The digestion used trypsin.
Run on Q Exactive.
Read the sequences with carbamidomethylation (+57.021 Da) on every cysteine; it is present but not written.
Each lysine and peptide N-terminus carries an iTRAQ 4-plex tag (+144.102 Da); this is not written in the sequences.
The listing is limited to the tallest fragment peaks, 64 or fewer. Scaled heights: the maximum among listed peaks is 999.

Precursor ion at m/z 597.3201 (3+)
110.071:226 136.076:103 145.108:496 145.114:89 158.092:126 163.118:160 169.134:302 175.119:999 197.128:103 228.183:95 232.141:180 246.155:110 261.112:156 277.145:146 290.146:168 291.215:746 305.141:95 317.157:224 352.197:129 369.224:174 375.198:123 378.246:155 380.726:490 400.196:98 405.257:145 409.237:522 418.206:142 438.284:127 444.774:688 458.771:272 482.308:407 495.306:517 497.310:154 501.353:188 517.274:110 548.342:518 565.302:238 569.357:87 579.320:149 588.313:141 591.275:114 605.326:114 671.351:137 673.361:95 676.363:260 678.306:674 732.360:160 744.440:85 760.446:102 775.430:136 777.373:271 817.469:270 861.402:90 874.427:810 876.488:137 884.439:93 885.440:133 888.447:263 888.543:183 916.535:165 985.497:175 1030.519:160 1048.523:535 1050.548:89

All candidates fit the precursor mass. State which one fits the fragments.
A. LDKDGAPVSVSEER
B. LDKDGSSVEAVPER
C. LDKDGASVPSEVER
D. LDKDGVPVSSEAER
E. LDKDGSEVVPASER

Chosen: D (LDKDGVPVSSEAER). Series b and y, matched ions: 6 for A, 6 for B, 6 for C, 13 for D and 7 for E.

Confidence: 0.99
Fragment assignments: 145.108 = whole tag | 158.092 = y1-17 | 175.119 = y1 | 375.198 = y3 | 380.726 = b4^2 | 409.237 = b5^2 | 458.771 = b6^2 | 591.275 = y5 | 678.306 = y6 | 760.446 = b4 | 777.373 = y7 | 817.469 = b5 | 874.427 = y8 | 888.543 = a6 | 916.535 = b6 | 1030.519 = y10